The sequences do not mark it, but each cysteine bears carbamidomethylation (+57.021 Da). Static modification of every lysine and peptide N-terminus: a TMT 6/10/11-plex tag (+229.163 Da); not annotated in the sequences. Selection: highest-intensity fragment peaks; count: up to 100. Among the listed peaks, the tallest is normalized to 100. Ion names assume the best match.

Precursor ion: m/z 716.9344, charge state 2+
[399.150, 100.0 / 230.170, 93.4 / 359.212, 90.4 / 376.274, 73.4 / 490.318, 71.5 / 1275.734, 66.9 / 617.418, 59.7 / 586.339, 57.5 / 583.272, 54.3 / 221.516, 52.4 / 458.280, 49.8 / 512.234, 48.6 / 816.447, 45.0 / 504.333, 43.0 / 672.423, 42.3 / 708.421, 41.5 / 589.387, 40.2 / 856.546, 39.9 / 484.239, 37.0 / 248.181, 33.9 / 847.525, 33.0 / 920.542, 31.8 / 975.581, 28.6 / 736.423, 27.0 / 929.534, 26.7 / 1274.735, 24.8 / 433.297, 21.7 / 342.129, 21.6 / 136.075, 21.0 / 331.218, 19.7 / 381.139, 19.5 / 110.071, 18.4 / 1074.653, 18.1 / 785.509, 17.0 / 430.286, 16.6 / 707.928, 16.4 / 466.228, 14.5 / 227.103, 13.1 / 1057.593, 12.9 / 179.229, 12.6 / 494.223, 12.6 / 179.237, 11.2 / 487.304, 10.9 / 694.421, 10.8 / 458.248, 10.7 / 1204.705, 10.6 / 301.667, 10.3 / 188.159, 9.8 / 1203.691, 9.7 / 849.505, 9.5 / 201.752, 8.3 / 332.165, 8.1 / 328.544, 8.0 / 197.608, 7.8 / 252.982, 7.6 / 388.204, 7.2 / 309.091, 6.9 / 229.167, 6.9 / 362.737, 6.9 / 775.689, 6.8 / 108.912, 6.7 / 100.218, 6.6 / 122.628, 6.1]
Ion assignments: 230.170 (intact tag), 331.218 (a1), 359.212 (b1), 376.274 (y1), 430.286 (a2), 458.280 (b2), 487.304 (y2-NH3), 504.333 (y2), 586.339 (b3), 617.418 (y3), 707.928 (p-H2O++), 708.421 (p-NH3++), 816.447 (b5), 847.525 (y5), 929.534 (b6), 975.581 (y6), 1057.593 (b7), 1074.653 (y7)
Leading candidate: EVQMVLQK
P(correct): 99%
Mass error: +1.2 ppm
Intensity explained: 42%
Protein: ATP synthase subunit beta (atpD, A0A6P1ZNR4)
Organism: Oceanidesulfovibrio marinus
Order not shown by the fragments: M4-V5

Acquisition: Species: Oceanidesulfovibrio marinus. Sample conditions: run type: fraction series; strain: CS1; material: cells. Enzymatic digestion was performed using trypsin. The measurements used Q Exactive Plus as the mass spectrometer and HCD for fragmentation.